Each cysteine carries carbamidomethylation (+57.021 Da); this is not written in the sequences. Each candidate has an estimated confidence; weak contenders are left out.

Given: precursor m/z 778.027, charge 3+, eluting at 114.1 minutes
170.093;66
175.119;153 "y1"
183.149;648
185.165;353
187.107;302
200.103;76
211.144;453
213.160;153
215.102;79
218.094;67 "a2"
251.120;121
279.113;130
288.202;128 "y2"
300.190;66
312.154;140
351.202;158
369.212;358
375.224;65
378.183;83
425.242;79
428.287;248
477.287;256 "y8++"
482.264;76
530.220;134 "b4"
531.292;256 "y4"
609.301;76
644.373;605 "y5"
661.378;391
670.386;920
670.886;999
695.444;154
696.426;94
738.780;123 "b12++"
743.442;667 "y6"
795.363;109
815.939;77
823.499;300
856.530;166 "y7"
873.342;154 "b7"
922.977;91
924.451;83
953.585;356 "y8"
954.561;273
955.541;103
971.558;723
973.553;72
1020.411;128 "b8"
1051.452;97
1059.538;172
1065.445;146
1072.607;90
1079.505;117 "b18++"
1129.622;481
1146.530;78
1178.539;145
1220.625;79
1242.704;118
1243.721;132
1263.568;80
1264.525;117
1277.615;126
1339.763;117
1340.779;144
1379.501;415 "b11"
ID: NMFHPMDFEDDPLVLNEIR
Confidence: high
Modifications: none
Chemical formula: C103H154N26O32S2
Explained intensity: 27%
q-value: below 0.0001
Observed mass: 2331.059 Da
Apparently also in the isolation window: DVPLGTPLCIIVEK/2 at m/z 777.43, with b2 215.102 | b3 312.154 | y3 375.224 | b4 425.242 | b5 482.264 | y8 971.558 | y9 1072.607 | y12 1339.763

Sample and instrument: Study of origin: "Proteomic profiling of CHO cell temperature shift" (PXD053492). Material from Cricetulus griseus was analysed. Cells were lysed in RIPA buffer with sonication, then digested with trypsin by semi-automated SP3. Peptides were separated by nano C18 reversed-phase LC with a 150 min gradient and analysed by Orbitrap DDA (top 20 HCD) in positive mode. Sample details: strain: CHO-K1 (monoclonal antibody producing); material: cells; medium: SFM-II; treatment: 37 °C (no shift). Proteins were subjected to digestion with trypsin. The instrument in this experiment was Orbitrap Eclipse; ions were fragmented by HCD.